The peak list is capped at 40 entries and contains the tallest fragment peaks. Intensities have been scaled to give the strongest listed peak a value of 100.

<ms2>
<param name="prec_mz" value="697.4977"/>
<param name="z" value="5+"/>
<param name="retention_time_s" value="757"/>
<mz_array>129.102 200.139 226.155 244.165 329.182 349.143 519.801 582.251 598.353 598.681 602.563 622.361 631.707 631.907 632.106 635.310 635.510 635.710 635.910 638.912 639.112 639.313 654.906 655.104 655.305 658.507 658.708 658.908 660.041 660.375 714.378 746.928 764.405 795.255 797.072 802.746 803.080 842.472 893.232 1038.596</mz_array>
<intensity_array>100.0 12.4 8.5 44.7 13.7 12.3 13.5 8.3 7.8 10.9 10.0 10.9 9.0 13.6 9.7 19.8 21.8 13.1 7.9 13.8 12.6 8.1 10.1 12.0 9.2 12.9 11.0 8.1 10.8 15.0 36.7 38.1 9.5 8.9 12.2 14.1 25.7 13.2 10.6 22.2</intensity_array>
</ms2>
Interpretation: KAES[Phospho]S[Phospho]DDSDS[Phospho]EDNATAKPTKQPVKPSNATPK
Match probability: 0.40
Lower-ranked matches: KAES[Phospho]S[Phospho]DDS[Phospho]DSEDNATAKPTKQPVKPSNATPK 0.30; KAES[Phospho]S[Phospho]DDSDSEDNAT[Phospho]AKPTKQPVKPSNATPK 0.15; something else 0.15
The fragments leave the site open.
Annotated peaks for the first candidate:
- 129.102: y1-H2O
- 244.165: y2
- 746.928: y14^2
- 714.378: y7
- 1038.596: y10
- 660.375: y19^3 M+1
- 329.182: b3
- 519.801: y10^2
- 842.472: y8
- 200.139: b2
- 660.041: y19^3
- 893.232: b7
- 795.255: b7-H3PO4
- 226.155: y2-H2O
- 598.353: y17^3

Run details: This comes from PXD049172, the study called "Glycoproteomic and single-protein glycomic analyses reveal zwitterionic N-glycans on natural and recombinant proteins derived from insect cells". The study covers Spodoptera frugiperda and Trichoplusia ni. Experimental condition: strain: Sf9; material: whole cell lysate; medium: IPL-41 medium without additives; time: 4 days; extract: tryptic glycopeptides, IP-HILIC enriched; fraction: IP-HILIC fraction 37. Proteolysis: trypsin. MS/MS acquired on Orbitrap Exploris 480.